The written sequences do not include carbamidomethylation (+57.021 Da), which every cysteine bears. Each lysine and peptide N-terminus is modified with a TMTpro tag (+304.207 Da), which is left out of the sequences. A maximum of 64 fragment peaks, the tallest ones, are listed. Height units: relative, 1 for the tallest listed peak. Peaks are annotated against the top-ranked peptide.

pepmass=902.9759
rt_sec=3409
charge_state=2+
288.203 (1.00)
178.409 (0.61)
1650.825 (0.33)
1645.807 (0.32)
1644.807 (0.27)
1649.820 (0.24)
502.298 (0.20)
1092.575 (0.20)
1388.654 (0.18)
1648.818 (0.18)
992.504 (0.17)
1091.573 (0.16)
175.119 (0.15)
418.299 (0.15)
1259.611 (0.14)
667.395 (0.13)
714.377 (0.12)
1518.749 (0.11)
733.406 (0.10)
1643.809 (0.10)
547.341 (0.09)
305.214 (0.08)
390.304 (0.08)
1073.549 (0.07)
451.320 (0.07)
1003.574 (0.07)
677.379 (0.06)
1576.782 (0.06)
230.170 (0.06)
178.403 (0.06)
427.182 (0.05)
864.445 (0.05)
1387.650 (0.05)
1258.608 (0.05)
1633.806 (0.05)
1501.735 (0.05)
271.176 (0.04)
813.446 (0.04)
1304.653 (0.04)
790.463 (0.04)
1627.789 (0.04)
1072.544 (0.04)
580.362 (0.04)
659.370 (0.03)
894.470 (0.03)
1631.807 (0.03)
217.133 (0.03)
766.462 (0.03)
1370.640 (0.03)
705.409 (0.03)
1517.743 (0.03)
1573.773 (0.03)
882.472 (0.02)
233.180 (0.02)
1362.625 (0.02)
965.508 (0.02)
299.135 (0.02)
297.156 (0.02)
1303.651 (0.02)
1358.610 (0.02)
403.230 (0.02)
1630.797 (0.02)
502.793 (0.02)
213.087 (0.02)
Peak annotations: y_1+ +R at 175.12 | y_2+ +I at 288.20 | y_3+ +D at 403.23 | y_4+ +V at 502.30 | y_6+ +PD at 714.38 | y_7+ +V at 813.45 | y_9+ +MQ at 1072.54 | y_11+ +GE at 1258.61 | y_12+ +E at 1387.65 | b_1+ +I at 418.30 | b_2+ +E at 547.34 | b_4+ +GE at 733.41 | b_5+ +M at 864.45 | b_6+ +Q at 992.50 | b_7+ +V at 1091.57 | b_9+ +PD at 1303.65 | b_11+ +VD at 1517.74 | y_2-NH3+ at 271.18 | a_1+ at 390.30 | a_4+ at 705.41 | parent-NH3++ at 894.47 | internal PD at 213.09 | internal PDVD at 427.18 | whole tag at 305.21 | b_7+ M+1 at 1092.58
Best match: IEGEMQVPDVDIR (0.99)
Chemical formula: C71[13C]7H130N18[15N]2O26S
Theoretical neutral mass: 1803.9361 Da
Mass error: +0.6 ppm
Explained intensity: 45%
Bond coverage: 10 of 12
Protein: Neuroblast differentiation-associated protein AHNAK (AHNAK, Q09666)
Taxon: Homo sapiens
Precursor neutral mass: 1803.937 Da

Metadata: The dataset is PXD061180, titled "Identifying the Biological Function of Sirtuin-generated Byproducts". Species of origin: Homo sapiens. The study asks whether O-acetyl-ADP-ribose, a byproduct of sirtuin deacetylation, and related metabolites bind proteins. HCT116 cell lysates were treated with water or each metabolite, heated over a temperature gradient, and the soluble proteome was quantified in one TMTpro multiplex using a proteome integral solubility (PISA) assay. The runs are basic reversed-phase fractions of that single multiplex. Recorded for this sample: strain: HCT116; material: cell lysate; extract: soluble fraction after 48-58 °C heat gradient; multiplexed treatments: water control, O-acetyl-ADP-ribose, ADP-ribose, nicotinamide, NAD, AMP (1 mM each). Digestion enzyme: trypsin. Instrument used: Orbitrap Fusion Lumos. Fragmentation used: HCD.